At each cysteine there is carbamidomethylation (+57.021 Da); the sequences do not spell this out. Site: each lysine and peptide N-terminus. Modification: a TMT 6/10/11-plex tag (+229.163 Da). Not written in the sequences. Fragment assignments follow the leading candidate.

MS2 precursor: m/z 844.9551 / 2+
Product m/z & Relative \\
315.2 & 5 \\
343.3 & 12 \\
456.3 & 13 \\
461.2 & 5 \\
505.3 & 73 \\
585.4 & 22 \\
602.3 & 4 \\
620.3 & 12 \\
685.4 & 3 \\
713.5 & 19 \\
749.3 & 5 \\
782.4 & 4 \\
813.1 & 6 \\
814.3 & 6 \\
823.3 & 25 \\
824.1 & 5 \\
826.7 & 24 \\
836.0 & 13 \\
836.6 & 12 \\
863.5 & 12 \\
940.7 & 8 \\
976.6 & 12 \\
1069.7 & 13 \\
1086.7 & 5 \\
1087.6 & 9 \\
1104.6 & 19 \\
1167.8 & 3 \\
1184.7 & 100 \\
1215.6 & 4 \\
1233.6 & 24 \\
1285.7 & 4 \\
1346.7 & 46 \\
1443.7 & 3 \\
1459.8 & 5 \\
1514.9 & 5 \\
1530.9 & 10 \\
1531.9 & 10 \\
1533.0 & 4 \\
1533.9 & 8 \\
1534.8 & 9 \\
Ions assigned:
a(1): 315.2
b(1): 343.3
b(2): 456.3
y(5): 505.3
b(3): 585.4
y(6)-H2O: 602.3
y(6): 620.3
a(4): 685.4
b(4): 713.5
y(7): 749.3
b(5): 826.7
parent-H2O++: 836.0
y(8): 863.5
b(6): 940.7
y(9): 976.6
b(7): 1069.7
y(10)-H2O: 1086.7
y(10)-NH3: 1087.6
y(10): 1104.6
b(8)-NH3: 1167.8
b(8): 1184.7
y(11)-H2O: 1215.6
y(11): 1233.6
b(9): 1285.7
y(12): 1346.7
b(11): 1443.7
b(12): 1514.9
Proposed peptides:
  IIEQINEDTGTAR 99%
PTMs: only the fixed ones
Mass error: +0.8 ppm
Share of listed intensity explained: 81%
Backbone bonds with an ion: 11 of 12
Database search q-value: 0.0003
Species: Homo sapiens
Observed mass: 1687.896 Da

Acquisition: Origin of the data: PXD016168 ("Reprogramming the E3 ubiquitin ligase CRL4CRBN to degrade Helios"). The biological source of the sample is Homo sapiens. Sample details: run type: fraction series; strain: Jurkat; material: cells; health: T-cell acute lymphoblastic leukemia cell line; time: 4 hours; tmt channels: vehicle (DMSO) x3, ALV1 1 µM, ALV2 1 µM; fraction: 13. Digestion: trypsin. Measured on Orbitrap Fusion Lumos (CID). Fragment m/z values are accurate only to about 0.5.